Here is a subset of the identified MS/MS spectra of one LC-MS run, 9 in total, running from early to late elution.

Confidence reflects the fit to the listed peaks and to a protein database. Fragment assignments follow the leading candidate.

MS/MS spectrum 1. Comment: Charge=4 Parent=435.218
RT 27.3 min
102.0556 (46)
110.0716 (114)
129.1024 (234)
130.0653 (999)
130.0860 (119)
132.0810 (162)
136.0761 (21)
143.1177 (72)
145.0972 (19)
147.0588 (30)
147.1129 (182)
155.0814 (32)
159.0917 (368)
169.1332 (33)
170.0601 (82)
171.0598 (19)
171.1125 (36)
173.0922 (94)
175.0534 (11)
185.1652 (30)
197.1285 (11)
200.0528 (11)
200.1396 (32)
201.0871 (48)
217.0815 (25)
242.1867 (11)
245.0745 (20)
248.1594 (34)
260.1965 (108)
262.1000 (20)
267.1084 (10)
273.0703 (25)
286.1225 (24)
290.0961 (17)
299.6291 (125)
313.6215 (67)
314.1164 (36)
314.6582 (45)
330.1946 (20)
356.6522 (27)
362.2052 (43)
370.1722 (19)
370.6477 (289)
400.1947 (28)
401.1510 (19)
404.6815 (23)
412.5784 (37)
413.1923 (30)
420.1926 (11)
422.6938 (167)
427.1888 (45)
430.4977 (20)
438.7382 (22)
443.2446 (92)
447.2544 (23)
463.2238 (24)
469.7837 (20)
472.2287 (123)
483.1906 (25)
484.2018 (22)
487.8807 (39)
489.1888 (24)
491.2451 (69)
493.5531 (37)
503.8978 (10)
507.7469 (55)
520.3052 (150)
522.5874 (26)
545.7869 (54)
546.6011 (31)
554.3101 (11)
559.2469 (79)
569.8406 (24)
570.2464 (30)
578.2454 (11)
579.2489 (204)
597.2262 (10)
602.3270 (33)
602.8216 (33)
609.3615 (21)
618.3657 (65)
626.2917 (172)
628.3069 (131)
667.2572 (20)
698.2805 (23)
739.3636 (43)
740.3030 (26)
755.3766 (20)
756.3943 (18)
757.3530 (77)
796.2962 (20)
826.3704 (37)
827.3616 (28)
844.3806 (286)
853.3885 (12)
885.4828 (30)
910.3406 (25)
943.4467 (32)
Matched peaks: 147.1129 y1, 260.1965 y2, 330.1946 y6^2, 885.4828 y8, 443.2446 y8^2, 489.1888 b4, 313.6215 b5^2, 740.3030 b6, 370.6477 b6^2, 853.3885 b7, 427.1888 b7^2, 493.5531 b13^3, 129.1024 y1-H2O, 130.0860 y1-NH3, 242.1867 y2-H2O, 102.0556 imm E, 110.0716 imm H
Plausible peptides:
1) DRNCHNLPEGRADLK	99%
Likely interfering peptide: WCAVSEHENTK (3+), giving 248.1594 y2, 290.0961 b2, 362.2052 y3, 491.2451 y4, 628.3069 y5, 844.3806 y7, 943.4467 y8

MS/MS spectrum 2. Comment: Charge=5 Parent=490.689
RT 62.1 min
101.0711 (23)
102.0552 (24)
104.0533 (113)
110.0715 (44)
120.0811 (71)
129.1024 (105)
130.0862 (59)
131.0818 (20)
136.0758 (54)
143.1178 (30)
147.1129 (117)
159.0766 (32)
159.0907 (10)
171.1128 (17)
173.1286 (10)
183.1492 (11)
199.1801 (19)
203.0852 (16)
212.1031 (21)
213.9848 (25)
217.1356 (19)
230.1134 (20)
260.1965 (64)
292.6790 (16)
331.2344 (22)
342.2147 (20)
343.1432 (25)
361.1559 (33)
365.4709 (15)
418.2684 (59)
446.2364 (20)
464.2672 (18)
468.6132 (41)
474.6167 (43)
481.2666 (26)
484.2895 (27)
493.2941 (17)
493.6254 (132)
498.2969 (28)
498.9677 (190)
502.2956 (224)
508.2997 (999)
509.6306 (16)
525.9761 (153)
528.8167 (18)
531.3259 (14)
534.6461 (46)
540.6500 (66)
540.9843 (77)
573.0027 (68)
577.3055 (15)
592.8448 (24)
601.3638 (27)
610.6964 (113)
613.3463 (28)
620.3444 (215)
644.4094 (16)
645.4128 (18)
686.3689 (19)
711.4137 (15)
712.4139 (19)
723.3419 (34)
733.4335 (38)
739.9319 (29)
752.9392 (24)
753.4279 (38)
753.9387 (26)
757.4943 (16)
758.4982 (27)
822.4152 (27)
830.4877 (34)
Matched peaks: 147.1129 y1, 260.1965 y2, 331.2344 y3, 418.2684 y4, 620.3444 y6, 733.4335 y7, 830.4877 y8, 464.2672 y9^2, 342.2147 b6^2, 711.4137 b13^2, 474.6167 b13^3, 508.2997 b14^3, 540.6500 b15^3, 573.0027 b16^3, 610.6964 b17^3, 129.1024 y1-H2O, 130.0862 y1-NH3, 752.9392 b14-H2O^2, 753.4279 b14-NH3^2, 131.0818 int. AS-CO, 143.1178 int. AV-CO, 159.0766 int. AS, 171.1128 int. AV, 203.0852 int. MA, 212.1031 int. ASA-H2O, 230.1134 int. ASA, 361.1559 int. MASA, 484.2895 int. EVVR, 102.0552 imm E, 104.0533 imm M, 540.9843 b15^3+i
Plausible peptides:
1) LRRAVSEVVRPASTPPIMASAIK	90%

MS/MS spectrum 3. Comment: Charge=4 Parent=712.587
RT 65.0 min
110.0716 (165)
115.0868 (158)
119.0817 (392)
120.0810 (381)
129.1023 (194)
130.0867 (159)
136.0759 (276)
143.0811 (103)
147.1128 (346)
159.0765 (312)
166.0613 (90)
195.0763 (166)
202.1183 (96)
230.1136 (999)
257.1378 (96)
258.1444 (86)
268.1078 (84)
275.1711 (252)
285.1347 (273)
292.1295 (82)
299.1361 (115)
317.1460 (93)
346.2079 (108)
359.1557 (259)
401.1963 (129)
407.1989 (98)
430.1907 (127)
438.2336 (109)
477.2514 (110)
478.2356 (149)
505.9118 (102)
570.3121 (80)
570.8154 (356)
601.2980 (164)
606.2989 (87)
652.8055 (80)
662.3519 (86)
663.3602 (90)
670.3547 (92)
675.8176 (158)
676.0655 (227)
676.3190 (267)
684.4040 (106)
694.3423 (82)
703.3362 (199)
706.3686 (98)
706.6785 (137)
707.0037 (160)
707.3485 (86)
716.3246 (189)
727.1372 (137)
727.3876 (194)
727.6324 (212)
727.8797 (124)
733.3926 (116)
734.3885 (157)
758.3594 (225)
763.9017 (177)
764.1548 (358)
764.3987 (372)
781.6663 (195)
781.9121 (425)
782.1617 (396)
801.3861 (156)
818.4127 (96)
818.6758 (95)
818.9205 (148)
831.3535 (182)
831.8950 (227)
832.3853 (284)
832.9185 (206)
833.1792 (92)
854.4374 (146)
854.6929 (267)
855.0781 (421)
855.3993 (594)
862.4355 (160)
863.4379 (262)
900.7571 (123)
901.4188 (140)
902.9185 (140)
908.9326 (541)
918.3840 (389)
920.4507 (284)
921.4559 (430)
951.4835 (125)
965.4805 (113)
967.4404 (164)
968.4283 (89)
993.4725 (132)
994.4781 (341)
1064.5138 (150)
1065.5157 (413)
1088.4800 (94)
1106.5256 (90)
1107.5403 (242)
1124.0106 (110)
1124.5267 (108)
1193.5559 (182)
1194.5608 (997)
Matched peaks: 147.1128 y1, 275.1711 y3, 438.2336 y4, 601.2980 y5, 716.3246 y6, 831.3535 y7, 918.3840 y8, 1088.4800 y10, 902.9185 y16^2, 967.4404 y17^2, 855.0781 y23^3, 900.7571 y24^3, 675.8176 y24^4, 285.1347 b2, 670.3547 b6, 801.3861 b7, 401.1963 b7^2, 758.3594 b13^2, 505.9118 b13^3, 831.8950 b14^2, 908.9326 b16^2, 606.2989 b16^3, 965.4805 b17^2, 1124.0106 b20^2, 129.1023 y1-H2O, 130.0867 y1-NH3, 258.1444 y3-NH3, 257.1378 a2, 292.1295 int. YGA, 110.0716 imm H, 120.0810 imm F, 136.0759 imm Y, 676.0655 y24^4+i, 676.3190 y24^4+2i
Plausible peptides:
1) FHARTGMIESNRDFPGLSDDYYGAK	99%
Likely interfering peptide: TQEAMEAALAMEK (2+), giving 230.1136 b2, 359.1557 b3, 407.1989 y3, 430.1907 b4, 478.2356 y4, 662.3519 y6, 733.3926 y7, 862.4355 y8, 993.4725 y9, 1064.5138 y10, 1193.5559 y11

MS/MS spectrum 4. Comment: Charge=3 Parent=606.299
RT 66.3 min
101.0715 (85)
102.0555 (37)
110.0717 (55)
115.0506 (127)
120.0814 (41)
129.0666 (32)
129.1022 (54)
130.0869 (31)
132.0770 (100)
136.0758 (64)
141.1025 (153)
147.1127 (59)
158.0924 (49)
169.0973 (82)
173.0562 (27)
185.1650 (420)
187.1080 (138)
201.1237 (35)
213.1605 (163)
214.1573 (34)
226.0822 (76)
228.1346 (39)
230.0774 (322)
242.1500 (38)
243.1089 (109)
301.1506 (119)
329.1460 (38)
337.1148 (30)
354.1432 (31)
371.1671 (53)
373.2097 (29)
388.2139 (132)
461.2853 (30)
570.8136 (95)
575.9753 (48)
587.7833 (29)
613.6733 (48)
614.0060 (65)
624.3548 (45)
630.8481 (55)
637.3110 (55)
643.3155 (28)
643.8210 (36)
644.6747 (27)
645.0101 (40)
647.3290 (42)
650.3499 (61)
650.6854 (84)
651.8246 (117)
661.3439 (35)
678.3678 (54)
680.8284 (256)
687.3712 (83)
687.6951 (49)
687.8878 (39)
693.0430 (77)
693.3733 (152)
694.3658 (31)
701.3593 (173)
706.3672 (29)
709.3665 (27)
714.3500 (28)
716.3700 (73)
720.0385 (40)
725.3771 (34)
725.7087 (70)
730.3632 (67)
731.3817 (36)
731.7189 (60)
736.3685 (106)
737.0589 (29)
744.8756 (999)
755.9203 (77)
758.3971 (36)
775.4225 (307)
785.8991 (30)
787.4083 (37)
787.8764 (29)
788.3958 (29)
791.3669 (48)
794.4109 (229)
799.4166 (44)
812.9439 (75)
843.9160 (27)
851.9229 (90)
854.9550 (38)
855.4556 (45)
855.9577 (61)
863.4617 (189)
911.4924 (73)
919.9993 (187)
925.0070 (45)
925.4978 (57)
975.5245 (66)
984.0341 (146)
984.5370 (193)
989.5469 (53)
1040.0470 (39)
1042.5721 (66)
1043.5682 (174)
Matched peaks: 147.1127 y1, 651.8246 y9^2, 701.3593 y10^2, 744.8756 y11^2, 794.4109 y12^2, 851.9229 y13^2, 115.0506 b2, 230.0774 b3, 329.1460 b4, 129.1022 y1-H2O, 130.0869 y1-NH3, 643.3155 y9-NH3^2, 736.3685 y11-NH3^2, 785.8991 y12-NH3^2, 301.1506 a4, 102.0555 imm E, 136.0758 imm Y, 643.8210 y9-NH3^2+i
Plausible peptides:
1) GGDVSVCEWYRRVYK	90%

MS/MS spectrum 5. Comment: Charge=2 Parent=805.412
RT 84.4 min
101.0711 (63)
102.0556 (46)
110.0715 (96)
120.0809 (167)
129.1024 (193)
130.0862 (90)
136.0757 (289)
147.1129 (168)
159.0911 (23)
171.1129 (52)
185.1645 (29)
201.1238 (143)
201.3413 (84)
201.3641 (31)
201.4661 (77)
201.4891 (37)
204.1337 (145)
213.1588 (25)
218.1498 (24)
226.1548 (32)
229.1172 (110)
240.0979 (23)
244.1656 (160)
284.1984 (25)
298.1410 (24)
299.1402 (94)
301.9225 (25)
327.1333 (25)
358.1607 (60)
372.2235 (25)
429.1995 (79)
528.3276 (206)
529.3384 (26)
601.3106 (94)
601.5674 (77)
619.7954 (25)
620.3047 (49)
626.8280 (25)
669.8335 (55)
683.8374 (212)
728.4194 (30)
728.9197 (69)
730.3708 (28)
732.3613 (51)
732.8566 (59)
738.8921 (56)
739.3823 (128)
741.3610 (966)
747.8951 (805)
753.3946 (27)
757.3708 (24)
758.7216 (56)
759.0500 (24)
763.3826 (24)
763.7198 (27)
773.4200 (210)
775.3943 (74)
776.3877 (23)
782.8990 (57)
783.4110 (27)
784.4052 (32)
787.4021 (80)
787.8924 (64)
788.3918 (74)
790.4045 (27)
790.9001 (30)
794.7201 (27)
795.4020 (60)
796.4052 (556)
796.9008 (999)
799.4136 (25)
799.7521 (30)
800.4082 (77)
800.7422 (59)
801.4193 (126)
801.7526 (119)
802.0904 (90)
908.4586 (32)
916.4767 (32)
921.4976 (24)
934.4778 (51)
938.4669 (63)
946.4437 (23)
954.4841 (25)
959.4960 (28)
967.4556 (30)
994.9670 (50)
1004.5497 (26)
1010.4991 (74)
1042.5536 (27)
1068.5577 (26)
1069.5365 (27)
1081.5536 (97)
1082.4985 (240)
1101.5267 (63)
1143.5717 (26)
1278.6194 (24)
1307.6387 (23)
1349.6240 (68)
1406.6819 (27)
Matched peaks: 147.1129 y1, 204.1337 y2, 921.4976 y8, 1068.5577 y9, 626.8280 y11^2, 747.8951 y13^2, 229.1172 b2, 358.1607 b3, 429.1995 b4, 1307.6387 b11, 1406.6819 b12, 732.3613 b13^2, 129.1024 y1-H2O, 130.0862 y1-NH3, 1004.5497 y9-CH4SO, 738.8921 y13-H2O^2, 739.3823 y13-NH3^2, 784.4052 b7-H2O, 201.1238 a2, 773.4200 parent-CH4SO^2, 796.4052 parent-H2O^2, 796.9008 parent-NH3^2, 102.0556 imm E, 120.0809 imm F, 732.8566 b13^2+i
Plausible peptides:
1) DLEALM(ox)LDRSFVGK	90%

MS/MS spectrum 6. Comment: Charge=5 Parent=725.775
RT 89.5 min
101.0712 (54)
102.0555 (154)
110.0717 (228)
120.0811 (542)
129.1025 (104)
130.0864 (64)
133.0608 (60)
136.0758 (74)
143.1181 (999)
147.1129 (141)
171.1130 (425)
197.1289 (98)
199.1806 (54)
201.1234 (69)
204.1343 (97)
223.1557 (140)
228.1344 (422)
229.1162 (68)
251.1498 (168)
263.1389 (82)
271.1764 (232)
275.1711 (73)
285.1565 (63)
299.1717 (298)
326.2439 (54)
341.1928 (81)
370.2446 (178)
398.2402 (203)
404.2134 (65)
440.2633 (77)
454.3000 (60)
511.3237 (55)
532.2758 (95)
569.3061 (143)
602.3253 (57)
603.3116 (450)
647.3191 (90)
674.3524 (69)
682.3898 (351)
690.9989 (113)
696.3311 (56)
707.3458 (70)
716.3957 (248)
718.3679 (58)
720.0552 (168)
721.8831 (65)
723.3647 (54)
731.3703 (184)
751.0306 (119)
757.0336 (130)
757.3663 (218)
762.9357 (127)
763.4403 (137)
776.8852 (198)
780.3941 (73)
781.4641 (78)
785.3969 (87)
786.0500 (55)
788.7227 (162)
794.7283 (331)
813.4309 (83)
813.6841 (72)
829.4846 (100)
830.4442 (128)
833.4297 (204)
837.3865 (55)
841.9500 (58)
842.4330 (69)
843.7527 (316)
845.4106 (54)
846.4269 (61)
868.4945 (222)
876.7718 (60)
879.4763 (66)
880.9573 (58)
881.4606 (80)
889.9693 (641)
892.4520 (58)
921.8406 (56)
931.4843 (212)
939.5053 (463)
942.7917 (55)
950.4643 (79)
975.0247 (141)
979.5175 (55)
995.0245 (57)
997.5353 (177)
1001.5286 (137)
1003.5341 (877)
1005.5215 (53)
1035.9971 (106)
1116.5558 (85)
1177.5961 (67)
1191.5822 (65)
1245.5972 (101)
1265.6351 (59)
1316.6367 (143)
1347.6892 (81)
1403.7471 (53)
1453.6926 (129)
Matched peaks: 147.1129 y1, 204.1343 y2, 341.1928 y3, 440.2633 y4, 569.3061 y5, 285.1565 y5^2, 682.3898 y6, 228.1344 y6^3, 781.4641 y7, 868.4945 y8, 997.5353 y9, 979.5175 y26^3, 251.1498 b2, 647.3191 b17^3, 1035.9971 b18^2, 690.9989 b18^3, 757.0336 b20^3, 1191.5822 b21^2, 794.7283 b21^3, 843.7527 b22^3, 876.7718 b23^3, 129.1025 y1-H2O, 130.0864 y1-NH3, 763.4403 y7-H2O, 223.1557 a2, 101.0712 imm Q, 102.0555 imm E, 110.0717 imm H, 120.0811 imm F, 757.3663 b20^3+i
Plausible peptides:
1) HIHDEGLRATSNLTQEHMPTLFVESVLEVHGK	99%
Likely interfering peptide: WNTDNTLGTEITVEDQLAR (3+), giving 602.3253 y5, 731.3703 y6, 830.4442 y7, 931.4843 y8

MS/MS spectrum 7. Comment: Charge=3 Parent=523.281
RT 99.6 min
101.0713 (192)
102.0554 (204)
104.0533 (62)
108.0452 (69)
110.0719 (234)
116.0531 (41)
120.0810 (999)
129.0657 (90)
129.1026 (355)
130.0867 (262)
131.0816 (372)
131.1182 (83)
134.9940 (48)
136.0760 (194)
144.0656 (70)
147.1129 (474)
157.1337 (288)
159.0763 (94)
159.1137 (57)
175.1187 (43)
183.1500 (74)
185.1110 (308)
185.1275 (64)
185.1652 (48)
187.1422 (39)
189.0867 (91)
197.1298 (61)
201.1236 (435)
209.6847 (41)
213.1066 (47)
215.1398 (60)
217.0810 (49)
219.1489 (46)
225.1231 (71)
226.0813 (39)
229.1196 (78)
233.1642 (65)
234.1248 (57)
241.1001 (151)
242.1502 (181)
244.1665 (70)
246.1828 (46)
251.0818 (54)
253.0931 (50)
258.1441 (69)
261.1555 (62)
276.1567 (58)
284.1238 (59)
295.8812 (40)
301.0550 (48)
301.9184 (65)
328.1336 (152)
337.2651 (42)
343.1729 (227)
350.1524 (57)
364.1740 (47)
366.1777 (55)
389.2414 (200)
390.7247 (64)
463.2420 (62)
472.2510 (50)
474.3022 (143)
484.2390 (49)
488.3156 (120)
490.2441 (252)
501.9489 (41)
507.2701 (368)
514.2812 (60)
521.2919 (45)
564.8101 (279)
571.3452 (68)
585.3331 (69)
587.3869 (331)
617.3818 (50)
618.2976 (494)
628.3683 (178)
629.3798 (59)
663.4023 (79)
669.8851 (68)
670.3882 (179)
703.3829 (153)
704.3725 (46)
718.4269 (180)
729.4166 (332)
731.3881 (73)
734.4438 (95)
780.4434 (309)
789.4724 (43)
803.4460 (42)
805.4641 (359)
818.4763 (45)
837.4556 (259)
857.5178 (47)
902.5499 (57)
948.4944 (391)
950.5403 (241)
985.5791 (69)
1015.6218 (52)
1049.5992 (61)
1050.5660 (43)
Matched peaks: 147.1129 y1, 276.1567 y2, 389.2414 y3, 488.3156 y4, 587.3869 y5, 734.4438 y6, 837.4556 y7, 950.5403 y8, 343.1729 b3, 490.2441 b4, 618.2976 b5, 731.3881 b6, 129.1026 y1-H2O, 130.0867 y1-NH3, 258.1441 y2-H2O, 350.1524 int. CFV, 463.2420 int. LCFV, 101.0713 imm Q, 102.0554 imm E, 120.0810 imm F
Plausible peptides:
1) RADFQLCFVVLEK	99%

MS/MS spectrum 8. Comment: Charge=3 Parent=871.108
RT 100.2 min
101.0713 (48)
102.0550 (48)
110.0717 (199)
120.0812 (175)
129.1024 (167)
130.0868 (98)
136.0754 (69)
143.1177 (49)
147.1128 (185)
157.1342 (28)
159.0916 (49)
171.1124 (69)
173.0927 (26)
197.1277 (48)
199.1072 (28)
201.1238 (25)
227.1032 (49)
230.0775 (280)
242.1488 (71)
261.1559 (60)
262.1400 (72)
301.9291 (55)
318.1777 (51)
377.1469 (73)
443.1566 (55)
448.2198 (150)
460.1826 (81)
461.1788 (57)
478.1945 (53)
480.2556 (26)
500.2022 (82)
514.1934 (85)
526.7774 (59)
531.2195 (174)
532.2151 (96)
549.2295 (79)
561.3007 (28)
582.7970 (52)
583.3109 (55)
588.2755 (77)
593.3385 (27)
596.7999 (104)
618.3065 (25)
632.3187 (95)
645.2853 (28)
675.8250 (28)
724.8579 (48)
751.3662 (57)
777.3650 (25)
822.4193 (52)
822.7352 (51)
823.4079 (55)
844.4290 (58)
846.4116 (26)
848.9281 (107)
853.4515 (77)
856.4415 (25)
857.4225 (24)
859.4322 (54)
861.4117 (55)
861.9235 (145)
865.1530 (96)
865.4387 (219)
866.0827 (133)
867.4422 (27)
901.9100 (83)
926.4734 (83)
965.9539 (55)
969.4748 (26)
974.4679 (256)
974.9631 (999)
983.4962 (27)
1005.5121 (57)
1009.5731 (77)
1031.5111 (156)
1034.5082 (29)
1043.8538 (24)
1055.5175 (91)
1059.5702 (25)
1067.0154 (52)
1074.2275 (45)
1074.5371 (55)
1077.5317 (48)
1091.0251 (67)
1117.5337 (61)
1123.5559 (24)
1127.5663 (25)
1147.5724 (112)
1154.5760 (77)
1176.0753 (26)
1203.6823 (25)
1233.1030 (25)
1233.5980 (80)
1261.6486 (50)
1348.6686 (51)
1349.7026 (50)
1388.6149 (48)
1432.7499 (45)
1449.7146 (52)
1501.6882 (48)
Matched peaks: 147.1128 y1, 261.1559 y2, 318.1777 y3, 1261.6486 y11, 1348.6686 y12, 926.4734 b7, 1055.5175 b8, 596.7999 b9^2, 632.3187 b10^2, 675.8250 b11^2, 1091.0251 b18^2, 1147.5724 b19^2, 1176.0753 b20^2, 1233.1030 b21^2, 129.1024 y1-H2O, 130.0868 y1-NH3, 588.2755 b9-NH3^2, 865.4387 parent-NH3^3, 102.0550 imm E, 110.0717 imm H, 159.0916 imm W
Plausible peptides:
1) NWIRNIEEHASSDVERMILGNK	90%

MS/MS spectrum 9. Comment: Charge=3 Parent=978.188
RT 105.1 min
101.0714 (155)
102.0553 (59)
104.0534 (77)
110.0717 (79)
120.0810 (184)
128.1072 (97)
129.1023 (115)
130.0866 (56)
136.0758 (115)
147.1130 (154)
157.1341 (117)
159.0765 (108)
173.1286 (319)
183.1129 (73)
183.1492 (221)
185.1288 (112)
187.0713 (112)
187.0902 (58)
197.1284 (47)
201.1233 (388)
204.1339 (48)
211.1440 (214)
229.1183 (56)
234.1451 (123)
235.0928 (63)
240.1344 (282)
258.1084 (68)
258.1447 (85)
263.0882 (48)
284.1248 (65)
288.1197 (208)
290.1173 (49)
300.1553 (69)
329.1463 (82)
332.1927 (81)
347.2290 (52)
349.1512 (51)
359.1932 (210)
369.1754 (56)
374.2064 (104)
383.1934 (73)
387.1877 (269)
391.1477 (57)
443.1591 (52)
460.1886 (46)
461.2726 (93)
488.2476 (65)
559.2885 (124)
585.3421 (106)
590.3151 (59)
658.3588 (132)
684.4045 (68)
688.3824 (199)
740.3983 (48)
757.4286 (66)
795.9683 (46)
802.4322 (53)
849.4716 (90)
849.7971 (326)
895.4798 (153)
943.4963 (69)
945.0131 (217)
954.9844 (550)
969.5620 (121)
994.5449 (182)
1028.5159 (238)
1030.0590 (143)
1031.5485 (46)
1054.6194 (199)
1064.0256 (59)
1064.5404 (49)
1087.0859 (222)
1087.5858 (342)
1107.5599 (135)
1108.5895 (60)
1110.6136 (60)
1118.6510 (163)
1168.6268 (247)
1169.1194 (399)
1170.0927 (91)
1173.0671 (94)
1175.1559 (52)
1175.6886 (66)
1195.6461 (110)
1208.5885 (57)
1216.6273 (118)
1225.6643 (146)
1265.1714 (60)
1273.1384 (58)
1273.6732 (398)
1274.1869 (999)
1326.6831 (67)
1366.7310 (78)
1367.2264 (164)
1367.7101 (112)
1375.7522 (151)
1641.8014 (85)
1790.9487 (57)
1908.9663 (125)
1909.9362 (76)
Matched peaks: 147.1130 y1, 234.1451 y2, 347.2290 y3, 461.2726 y4, 590.3151 y5, 1375.7522 y12, 688.3824 y12^2, 802.4322 y14^2, 895.4798 y15^2, 945.0131 y16^2, 994.5449 y17^2, 1030.0590 y18^2, 1087.0859 y19^2, 1168.6268 y20^2, 1273.6732 y22^2, 1366.7310 y24^2, 201.1233 b2, 258.1447 b3, 387.1877 b4, 129.1023 y1-H2O, 130.0866 y1-NH3, 1265.1714 y22-NH3^2, 183.1129 b2-H2O, 240.1344 b3-H2O, 369.1754 b4-H2O, 173.1286 a2, 359.1932 a4, 284.1248 int. GEP, 288.1197 int. TGE, 349.1512 int. YNA, 374.2064 int. PLY, 488.2476 int. PLYN, 559.2885 int. PLYNA, 658.3588 int. PLYNAV, 101.0714 imm Q, 102.0553 imm E, 136.0758 imm Y, 1087.5858 y19^2+i, 1169.1194 y20^2+i, 1367.2264 y24^2+i
Plausible peptides:
1) VTGEPLYNAVVWLDLRTQSTVENLSK	99%

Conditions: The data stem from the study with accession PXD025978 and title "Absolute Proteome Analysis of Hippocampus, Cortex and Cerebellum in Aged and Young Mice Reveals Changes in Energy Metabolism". The material is from Mus musculus. Label-free total protein approach proteomics comparing young (1 month) and aged (22 month) mouse brains. Hippocampus, frontal cortex and cerebellum from five animals per age group were analysed to assess age-related changes in energy metabolism and neurotransmission proteins. Sample conditions: strain: C57BL/10J; extract: SDS lysate, MED FASP LysC and trypsin digest. The enzyme used for digestion was trypsin. Instrument: Q Exactive HF (fragmentation by HCD).